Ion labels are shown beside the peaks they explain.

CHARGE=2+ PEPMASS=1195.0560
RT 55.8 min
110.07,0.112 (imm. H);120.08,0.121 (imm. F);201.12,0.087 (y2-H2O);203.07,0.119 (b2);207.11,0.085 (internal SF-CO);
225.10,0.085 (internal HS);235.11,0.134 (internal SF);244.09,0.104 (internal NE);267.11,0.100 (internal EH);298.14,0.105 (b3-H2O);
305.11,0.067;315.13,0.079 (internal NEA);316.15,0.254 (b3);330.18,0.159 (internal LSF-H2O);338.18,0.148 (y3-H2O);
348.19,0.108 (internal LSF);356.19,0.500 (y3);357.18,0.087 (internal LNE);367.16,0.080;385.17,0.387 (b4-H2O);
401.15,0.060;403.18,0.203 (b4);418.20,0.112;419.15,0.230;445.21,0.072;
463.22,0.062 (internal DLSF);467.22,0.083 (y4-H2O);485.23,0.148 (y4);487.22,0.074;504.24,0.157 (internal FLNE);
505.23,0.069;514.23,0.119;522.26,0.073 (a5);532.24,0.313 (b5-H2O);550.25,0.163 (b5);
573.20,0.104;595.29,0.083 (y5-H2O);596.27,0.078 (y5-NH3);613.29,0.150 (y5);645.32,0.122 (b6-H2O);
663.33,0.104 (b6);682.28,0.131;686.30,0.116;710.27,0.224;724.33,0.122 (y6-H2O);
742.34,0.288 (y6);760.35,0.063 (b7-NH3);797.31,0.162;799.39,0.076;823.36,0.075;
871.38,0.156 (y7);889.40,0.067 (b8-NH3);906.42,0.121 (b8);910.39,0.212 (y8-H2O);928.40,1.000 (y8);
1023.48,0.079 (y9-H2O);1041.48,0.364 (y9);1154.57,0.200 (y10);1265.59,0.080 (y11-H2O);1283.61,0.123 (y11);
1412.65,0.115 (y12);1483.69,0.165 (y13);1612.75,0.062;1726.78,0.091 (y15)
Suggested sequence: SDLSFLNEAEELIGEEQEHSL
Confidence in the match: 0.99
Elemental formula: C102H157N25O41; Precursor error: +0.2 ppm; Bond coverage: 16 of 20; Precursor neutral mass: 2388.097 Da; Order not shown by the fragments: S1-D2, N7-E8, H19-L21

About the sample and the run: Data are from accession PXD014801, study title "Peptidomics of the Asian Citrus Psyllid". Organism(s): Diaphorina citri. Digestion protocol: none (no protease). MS used: Orbitrap Fusion Lumos.